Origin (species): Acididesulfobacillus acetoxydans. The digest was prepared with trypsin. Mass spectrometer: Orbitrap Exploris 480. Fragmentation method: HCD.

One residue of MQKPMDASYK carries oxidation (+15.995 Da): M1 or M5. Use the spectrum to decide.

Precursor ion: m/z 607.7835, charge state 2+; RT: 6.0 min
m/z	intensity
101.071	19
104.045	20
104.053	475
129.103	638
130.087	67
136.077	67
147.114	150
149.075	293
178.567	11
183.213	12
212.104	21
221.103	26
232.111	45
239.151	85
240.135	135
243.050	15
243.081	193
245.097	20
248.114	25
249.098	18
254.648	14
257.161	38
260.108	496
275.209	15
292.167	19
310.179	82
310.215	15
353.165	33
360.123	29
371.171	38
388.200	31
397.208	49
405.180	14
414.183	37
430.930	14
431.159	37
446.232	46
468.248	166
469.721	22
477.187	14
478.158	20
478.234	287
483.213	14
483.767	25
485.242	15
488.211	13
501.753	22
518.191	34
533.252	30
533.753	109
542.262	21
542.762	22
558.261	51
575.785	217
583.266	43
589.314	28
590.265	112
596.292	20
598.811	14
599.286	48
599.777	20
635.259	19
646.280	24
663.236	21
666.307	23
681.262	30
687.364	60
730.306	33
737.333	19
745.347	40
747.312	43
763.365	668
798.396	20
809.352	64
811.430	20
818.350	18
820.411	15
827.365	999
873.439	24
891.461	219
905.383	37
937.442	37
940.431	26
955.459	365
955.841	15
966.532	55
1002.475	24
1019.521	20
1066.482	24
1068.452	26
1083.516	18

Position of the modification: M5. Written out: MQKPM(+15.99)DASYK. When tested against b2 at 260.108, y7 at 827.365 and y8 at 955.459, the placement at M5 holds and the placement at M1 does not.

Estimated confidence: 99%
Peaks accounted for: 101.071 imm. Q | 104.053 imm. M | 129.103 y1-H2O | 130.087 y1-NH3 | 136.077 imm. Y | 147.114 y1 | 232.111 a2 | 243.081 b2-NH3 | 245.097 int PM(+15.99) | 257.161 int QK | 260.108 b2 | 292.167 y2-H2O | 310.179 y2 | 360.123 int PM(+15.99)D | 371.171 b3-NH3 | 388.200 b3 | 397.208 y3 | 405.180 y7-H2O++ | 414.183 y7++ | 431.159 int PM(+15.99)DA | 446.232 y8-CH4SO++ | 468.248 y4 | 469.721 y8-NH3++ | 478.234 y8++ | 518.191 int PM(+15.99)DAS | 533.252 y9-H2O++ | 533.753 y9-NH3++ | 542.262 y9++ | 542.762 y9++ iso1 | 575.785 precursor-CH4SO++ | 583.266 y5 | 666.307 y6-CH4SO | 730.306 y6 | 747.312 b6 | 763.365 y7-CH4SO | 809.352 y7-H2O | 818.350 b7 | 827.365 y7 | 891.461 y8-CH4SO | 905.383 b8 | 937.442 y8-H2O | 955.459 y8 | 1019.521 y9-CH4SO | 1066.482 y9-NH3 | 1068.452 b9 | 1083.516 y9